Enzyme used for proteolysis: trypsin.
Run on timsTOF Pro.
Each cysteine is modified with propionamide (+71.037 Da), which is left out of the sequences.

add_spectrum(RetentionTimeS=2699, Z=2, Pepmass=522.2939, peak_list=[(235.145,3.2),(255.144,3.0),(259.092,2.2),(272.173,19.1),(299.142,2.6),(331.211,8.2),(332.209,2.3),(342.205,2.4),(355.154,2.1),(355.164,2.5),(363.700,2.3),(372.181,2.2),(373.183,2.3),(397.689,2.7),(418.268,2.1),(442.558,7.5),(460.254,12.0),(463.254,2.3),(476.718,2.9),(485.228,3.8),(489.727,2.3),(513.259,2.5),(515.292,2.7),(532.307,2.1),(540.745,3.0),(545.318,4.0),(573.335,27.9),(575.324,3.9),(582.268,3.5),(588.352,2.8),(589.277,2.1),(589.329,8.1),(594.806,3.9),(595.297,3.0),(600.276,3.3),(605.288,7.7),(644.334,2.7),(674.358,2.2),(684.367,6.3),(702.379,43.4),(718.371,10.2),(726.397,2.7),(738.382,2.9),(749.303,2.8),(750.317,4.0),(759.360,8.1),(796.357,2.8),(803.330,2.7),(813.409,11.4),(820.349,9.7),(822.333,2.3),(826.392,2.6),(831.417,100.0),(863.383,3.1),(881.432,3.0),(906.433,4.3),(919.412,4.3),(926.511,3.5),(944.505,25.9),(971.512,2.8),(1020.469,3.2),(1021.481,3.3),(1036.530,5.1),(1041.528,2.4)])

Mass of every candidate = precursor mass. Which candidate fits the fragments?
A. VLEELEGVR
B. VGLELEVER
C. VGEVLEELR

A, which is VLEELEGVR. Matched b and y fragment ions: 7 for A, 1 for B and 1 for C.

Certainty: 99%
Peak assignments:
831.417,y7
702.379,y6
573.335,y5
944.505,y8
460.254,y4
813.409,y7-H2O
331.211,y3
684.367,y6-H2O
926.511,y8-H2O
342.205,b3
259.092,int. EE